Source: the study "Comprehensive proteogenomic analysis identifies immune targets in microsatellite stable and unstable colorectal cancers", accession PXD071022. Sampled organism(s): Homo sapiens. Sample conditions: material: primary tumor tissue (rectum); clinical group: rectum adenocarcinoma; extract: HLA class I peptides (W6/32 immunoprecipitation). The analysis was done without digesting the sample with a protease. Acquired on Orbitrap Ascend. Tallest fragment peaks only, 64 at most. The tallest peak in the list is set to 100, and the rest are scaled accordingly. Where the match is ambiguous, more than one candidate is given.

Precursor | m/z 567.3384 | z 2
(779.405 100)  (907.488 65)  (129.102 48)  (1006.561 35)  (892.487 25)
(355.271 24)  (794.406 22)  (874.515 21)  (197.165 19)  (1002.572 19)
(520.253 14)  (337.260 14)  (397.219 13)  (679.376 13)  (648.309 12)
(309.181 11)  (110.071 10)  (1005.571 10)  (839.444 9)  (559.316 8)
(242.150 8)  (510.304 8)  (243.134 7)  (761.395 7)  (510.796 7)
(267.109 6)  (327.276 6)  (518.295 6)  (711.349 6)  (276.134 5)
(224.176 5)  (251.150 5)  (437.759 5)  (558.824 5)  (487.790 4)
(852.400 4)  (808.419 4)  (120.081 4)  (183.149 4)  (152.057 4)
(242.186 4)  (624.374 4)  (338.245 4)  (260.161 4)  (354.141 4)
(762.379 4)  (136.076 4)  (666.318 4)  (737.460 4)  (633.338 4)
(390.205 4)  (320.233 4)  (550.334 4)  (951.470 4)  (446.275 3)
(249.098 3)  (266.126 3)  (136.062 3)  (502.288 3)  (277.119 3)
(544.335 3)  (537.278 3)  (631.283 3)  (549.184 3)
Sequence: KLLPGDIHQI
Probability correct: 0.99
Close rivals: none in contention
Calculated monoisotopic mass: 1132.6604 Da | Precursor error: +1.6 ppm | Matched intensity: 51% | Precursor neutral mass: 1132.662 Da | Residues the ladder does not order: P4-D6
Ions assigned:
immonium H 110.071
b2-H2O 224.176
y2-H2O 242.150
b2 242.186
y2-NH3 243.134
int(IH) 251.150
y2 260.161
int(HQ) 266.126
a3 327.276
b3-H2O 337.260
b3-NH3 338.245
b3 355.271
y7 2+ 390.205
y3 397.219
b8 2+ 437.759
y4 510.304
int(PGDIH) 520.253
prec-NH3 2+ 558.824
b6 624.374
int(PGDIHQ) 648.309
b7 737.460
y7-H2O 761.395
y7-NH3 762.379
y7 779.405
b8 874.515
y8 892.487
b9 1002.572
y9 1005.571
Further peaks fit a co-eluting peptide: KVIDEIYRV/2 at m/z 567.83, with y4 550.334, y5 679.376, y6 794.406, y7 907.488, y8 1006.561